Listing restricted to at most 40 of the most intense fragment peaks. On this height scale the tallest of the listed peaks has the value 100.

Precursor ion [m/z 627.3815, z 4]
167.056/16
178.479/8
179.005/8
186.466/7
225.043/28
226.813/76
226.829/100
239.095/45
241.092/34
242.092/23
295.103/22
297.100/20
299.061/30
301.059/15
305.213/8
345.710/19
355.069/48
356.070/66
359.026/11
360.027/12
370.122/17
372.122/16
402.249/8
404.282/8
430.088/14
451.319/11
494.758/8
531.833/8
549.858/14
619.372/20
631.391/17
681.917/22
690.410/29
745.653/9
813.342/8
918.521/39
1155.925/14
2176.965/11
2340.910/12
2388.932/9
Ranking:
- [+304.2071]-VSQALDILTYTNK[+304.2071]K[+304.2071] - near certain, 99%
Modifications: a TMTpro tag on the N-terminus, a TMTpro tag on K13 and a TMTpro tag on K14 | Precursor error: -0.8 ppm | Cleavages seen: 8 of 13 | Measured neutral mass: 2505.497 Da | Order not fixed by the main ion series: S2-Q3, L5-D6, T11-K13
Assigned peaks: 918.52 [b6]; 690.41 [b4]; 681.92 [y6^2+]; 619.37 [b3]; 631.39 [y5^2+]; 549.86 [y4^2+]; 451.32 [y1]; 404.28 [b1]; 305.21 [intact tag]

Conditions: Proteolytic enzyme: trypsin. Instrument used: Orbitrap Fusion Lumos.